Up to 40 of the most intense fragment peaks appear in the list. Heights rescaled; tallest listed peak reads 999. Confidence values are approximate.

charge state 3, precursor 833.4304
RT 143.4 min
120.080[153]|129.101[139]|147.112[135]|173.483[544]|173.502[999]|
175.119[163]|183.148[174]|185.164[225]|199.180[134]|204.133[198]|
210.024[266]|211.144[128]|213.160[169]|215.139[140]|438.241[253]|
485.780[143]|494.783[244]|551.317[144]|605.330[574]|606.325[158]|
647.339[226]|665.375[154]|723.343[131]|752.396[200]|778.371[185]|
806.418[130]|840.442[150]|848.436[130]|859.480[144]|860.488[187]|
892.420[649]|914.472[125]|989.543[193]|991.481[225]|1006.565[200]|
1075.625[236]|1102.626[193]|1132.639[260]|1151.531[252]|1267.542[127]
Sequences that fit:
* QTAALLHGTIILDC(+57.02)VNMDTNIGK: 0.90
Modifications: carbamidomethylation on C14; Monoisotopic mass: 2497.2669 Da; Precursor error: +1.0 ppm; Cleavages seen: 8 of 22; From protein: Exopolyphosphatase PRUNE1 (Prune1, Q8BIW1); Location: 167-189; Organism: Mus musculus; Order not fixed by the main ion series: Q1-I10, I11-D13, D18-I21
What each peak is:
129.101: y_1-H2O
147.112: y_1
204.133: y_2
438.241: b_9-H2O^2+
494.783: b_10-H2O^2+
551.317: b_11-H2O^2+
647.339: y_6
665.375: b_13-H2O^2+
778.371: y_7
892.420: y_8
989.543: b_10-NH3
991.481: y_9
1006.565: b_10
1102.626: b_11-NH3
1151.531: y_10

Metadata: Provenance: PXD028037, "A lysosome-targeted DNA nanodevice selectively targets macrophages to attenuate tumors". Source species: Mus musculus. Protease for the digest: trypsin. The fragmentation method was HCD, and the measurements were made on Orbitrap Fusion Lumos.